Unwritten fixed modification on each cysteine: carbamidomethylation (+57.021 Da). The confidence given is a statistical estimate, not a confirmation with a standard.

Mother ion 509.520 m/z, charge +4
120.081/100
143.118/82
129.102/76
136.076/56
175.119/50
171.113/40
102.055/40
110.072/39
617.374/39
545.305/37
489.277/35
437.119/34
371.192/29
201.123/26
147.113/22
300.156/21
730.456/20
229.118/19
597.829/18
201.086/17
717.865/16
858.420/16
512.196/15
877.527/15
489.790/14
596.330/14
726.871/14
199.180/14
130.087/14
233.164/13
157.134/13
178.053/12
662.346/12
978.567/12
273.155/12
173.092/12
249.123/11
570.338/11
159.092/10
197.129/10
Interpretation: AVEAIVEESETFIKGKER (confidence 90%)
Modified residues: none
Chemical formula: C89H147N23O31
Calculated mass: 2034.0633 Da
Cleavages seen: 12 of 17
From protein: Transcriptional repressor CTCF (CTCF, P49711)
Protein positions: 5-22
Observed mass: 2034.051 Da
Peak labels: imm F 120.081 | a2 143.118 | y1 175.119 | b2 171.113 | imm E 102.055 | y5 617.374 | y9-H2O 2+ 545.305 | y4 489.277 | b4 371.192 | int. VE-CO 201.123 | b3 300.156 | y6 730.456 | int. VE 229.118 | y10 2+ 597.829 | int. EA 201.086 | y12-H2O 2+ 717.865 | y7 877.527 | y8 2+ 489.790 | y12 2+ 726.871 | y11 2+ 662.346 | y8 978.567 | int. EA-CO 173.092 | int. TF 249.123

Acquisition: organism=Homo sapiens. Experimental condition: material: peripheral blood mononuclear cells; treatment: inflammatory stimulation; extract: nuclear proteins; method: Q Exactive LC-MS/MS. Fragmentation was done with HCD.